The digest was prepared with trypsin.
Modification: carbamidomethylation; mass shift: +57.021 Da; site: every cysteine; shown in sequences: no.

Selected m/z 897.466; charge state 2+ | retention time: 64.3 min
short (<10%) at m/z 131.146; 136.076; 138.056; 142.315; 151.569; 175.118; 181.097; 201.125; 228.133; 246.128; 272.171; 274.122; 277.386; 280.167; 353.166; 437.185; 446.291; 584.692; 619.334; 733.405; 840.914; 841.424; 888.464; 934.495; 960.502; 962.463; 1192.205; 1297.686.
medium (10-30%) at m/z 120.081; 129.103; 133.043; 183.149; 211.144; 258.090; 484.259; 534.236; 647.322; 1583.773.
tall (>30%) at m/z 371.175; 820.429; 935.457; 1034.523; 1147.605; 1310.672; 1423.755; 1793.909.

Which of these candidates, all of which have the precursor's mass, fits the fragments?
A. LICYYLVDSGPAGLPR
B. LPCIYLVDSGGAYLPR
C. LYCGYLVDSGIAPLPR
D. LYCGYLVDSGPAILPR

B = LPCIYLVDSGGAYLPR. Matched b and y ions: 3 for A, 13 for B, 4 for C and 4 for D.

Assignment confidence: high
Fragment matches:
- imm(C(cam)), 133.04
- imm(Y), 136.08
- y1, 175.12
- a2, 183.15
- b2, 211.14
- internal CI-CO, 246.13
- internal PC, 258.09
- y2, 272.17
- internal CI, 274.12
- b3-H2O, 353.17
- b3, 371.18
- internal CIY, 437.19
- b4, 484.26
- internal PCIY, 534.24
- b5, 647.32
- y8, 820.43
- p-H2O^2, 888.46
- y9, 935.46
- y10, 1034.52
- y11, 1147.61
- y12, 1310.67
- y13, 1423.76
- y14, 1583.77